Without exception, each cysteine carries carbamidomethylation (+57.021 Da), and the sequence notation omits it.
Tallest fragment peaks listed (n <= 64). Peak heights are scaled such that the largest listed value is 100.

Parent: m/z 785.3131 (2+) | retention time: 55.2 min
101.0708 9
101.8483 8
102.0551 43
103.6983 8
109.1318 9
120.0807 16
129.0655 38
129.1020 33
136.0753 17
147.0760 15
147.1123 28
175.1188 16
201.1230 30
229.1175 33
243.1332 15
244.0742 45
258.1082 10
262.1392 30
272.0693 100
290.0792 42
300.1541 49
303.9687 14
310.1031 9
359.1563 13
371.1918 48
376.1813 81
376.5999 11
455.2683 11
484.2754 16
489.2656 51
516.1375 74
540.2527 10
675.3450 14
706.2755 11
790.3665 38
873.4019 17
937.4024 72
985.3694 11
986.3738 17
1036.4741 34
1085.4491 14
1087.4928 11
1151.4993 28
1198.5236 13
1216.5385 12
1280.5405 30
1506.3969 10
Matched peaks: 147.1123 -> y1, 262.1392 -> y2, 376.1813 -> y3, 489.2656 -> y4, 675.3450 -> y5, 790.3665 -> y6, 937.4024 -> y7, 1036.4741 -> y8, 1151.4993 -> y9, 1280.5405 -> y10, 290.0792 -> b2, 129.1020 -> y1-H2O, 359.1563 -> y3-NH3, 873.4019 -> y7-CH4SO, 1216.5385 -> y10-CH4SO, 272.0693 -> b2-H2O, 516.1375 -> b4-H2O, 102.0551 -> a1
Suggested sequence: ECEDVM(ox)DWINDK
ID confidence: confident, 99%
Elemental formula: C64H96N16O26S2; Precursor error: -0.4 ppm; Bond coverage: 10 of 11; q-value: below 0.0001; Species: Mus musculus; Neutral mass: 1568.612 Da

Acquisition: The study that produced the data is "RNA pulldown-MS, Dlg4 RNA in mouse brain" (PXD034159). Organism(s): Mus musculus. The peptides come from proteins digested with trypsin. Mass spectrometer: Q Exactive HF.